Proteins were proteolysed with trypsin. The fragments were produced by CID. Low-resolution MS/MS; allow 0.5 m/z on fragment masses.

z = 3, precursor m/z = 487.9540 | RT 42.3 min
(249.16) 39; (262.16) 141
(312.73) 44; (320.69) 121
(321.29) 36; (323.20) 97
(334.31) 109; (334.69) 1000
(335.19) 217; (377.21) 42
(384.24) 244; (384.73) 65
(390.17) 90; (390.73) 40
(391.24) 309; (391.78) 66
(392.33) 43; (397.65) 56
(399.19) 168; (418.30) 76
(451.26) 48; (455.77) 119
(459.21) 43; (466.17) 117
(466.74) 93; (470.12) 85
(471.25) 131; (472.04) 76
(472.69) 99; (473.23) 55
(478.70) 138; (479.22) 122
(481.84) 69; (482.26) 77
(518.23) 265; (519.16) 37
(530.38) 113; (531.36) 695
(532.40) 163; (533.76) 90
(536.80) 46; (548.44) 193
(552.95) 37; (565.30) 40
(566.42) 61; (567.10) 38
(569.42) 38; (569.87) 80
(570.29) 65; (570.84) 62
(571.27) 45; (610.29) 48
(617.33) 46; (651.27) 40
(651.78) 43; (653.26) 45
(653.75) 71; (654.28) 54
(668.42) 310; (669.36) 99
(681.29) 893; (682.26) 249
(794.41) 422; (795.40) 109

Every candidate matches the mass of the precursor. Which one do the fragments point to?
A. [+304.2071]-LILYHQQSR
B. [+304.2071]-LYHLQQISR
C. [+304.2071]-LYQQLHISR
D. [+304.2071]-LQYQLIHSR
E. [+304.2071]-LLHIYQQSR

E

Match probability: 99%
Marked peaks:
262.16 → y(2)
334.69 → b(3) 2+
390.17 → y(3)
391.24 → b(4) 2+
397.65 → y(6) 2+
418.30 → b(1)
466.17 → y(7) 2+
472.69 → b(5) 2+
518.23 → y(4)
519.16 → y(4) isotope
531.36 → b(2)
532.40 → b(2) isotope
536.80 → b(6) 2+
668.42 → b(3)
669.36 → b(3) isotope
681.29 → y(5)
682.26 → y(5) isotope
794.41 → y(6)
795.40 → y(6) isotope